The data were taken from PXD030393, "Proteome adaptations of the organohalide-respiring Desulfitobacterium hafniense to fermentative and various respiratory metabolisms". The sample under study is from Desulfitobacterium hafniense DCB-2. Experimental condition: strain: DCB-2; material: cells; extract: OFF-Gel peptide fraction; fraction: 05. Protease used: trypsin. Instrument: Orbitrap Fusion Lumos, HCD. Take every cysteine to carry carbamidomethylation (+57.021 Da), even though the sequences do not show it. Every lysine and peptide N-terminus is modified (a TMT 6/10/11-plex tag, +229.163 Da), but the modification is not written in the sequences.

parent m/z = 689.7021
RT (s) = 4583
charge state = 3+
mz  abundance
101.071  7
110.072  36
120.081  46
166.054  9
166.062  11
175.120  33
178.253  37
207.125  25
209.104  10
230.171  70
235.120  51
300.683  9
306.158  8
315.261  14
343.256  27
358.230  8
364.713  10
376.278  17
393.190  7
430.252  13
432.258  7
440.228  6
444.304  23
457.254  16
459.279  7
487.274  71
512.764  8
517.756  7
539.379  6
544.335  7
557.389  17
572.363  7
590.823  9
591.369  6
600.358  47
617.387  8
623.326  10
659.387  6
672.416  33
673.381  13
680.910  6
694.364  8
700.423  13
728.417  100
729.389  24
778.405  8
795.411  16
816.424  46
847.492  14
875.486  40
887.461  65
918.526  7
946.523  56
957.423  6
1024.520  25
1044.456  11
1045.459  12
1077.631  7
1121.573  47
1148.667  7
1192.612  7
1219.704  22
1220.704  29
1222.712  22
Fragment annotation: 728.417 = b5; 487.274 = b3; 230.171 = whole tag; 887.461 = y9; 946.523 = b7; 235.120 = int(PH); 1121.573 = y11; 600.358 = b4; 816.424 = y8; 120.081 = F immonium; 875.486 = b6; 110.072 = H immonium; 175.120 = y1; 207.125 = int(PH-CO); 1024.520 = y10; 729.389 = y7; 847.492 = a6; 700.423 = a5; 209.104 = int(HA); 590.823 = b9^2; 512.764 = y10^2; 306.158 = int(APH); 358.230 = b2; 459.279 = a3; 918.526 = a7; 101.071 = Q immonium; 1192.612 = y12; 393.190 = int(PHAS); 572.363 = a4
Potential peptides:
1) GAEIQFAPHASPVVSGDR	almost certain
PTMs: only the fixed ones
Calculated monoisotopic mass: 2066.0748 Da
Share of listed intensity explained: 66%
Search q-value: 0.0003
Source protein: Nitrilase/cyanide hydratase and apolipoprotein N-acyltransferase (Dhaf_0264, B8G0R3)
Neutral mass: 2066.084 Da
Order taken from the database: G1-A2, P12-D17